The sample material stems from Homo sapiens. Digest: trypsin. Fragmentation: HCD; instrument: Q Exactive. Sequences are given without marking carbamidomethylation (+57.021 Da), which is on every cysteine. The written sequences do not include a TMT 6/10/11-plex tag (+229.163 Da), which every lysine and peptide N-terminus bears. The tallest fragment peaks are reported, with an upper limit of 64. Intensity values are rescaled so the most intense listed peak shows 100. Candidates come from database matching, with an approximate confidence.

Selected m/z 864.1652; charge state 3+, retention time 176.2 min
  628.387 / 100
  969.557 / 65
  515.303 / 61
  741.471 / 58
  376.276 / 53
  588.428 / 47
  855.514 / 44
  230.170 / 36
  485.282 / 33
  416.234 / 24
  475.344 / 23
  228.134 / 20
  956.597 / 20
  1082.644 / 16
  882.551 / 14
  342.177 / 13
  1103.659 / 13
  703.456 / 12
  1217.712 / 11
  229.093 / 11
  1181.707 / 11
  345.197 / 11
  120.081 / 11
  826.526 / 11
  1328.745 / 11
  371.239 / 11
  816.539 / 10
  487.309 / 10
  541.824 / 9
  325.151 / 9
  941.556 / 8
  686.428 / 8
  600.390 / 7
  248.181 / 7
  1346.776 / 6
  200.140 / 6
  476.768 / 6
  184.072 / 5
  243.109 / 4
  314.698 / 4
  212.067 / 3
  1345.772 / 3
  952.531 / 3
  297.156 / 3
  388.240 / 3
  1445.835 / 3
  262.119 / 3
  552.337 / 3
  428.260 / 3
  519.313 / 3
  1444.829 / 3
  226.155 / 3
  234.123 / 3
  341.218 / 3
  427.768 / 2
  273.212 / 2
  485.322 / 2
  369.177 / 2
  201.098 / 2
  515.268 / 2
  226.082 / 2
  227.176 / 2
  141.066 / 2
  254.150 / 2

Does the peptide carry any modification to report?
Yes, it is modified: oxidation on M14.

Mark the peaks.
y1: 376.28
y2: 475.34
y3: 588.43
y4: 703.46
y5: 816.54
b1: 345.20
b2: 416.23
b3: 515.30
b4: 628.39
b5: 741.47
b6: 855.51
b7: 969.56
b8: 1082.64
b9: 1181.71
y4-NH3: 686.43
y7-CH4SO: 956.60
y8-CH4SO: 1103.66
y9-CH4SO: 1217.71
y10-CH4SO: 1345.77
y11-CH4SO: 1444.83
b7-NH3: 952.53
a2: 388.24
a3: 487.31
a4: 600.39
a7: 941.56
internal LN-CO: 200.14
internal NN-CO: 201.10
internal LL: 227.18
internal LN: 228.13
internal NN: 229.09
internal NF-CO: 234.12
internal QN: 243.11
internal NF: 262.12
internal LLN: 341.22
internal LNN: 342.18
Imm-F: 120.08
intact tag: 230.17
y11-CH4SO+i: 1445.84

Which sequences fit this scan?
DAVLLNNIVQNFGM[Oxidation]LDLVK
Conf.: 90%
Other candidates: none close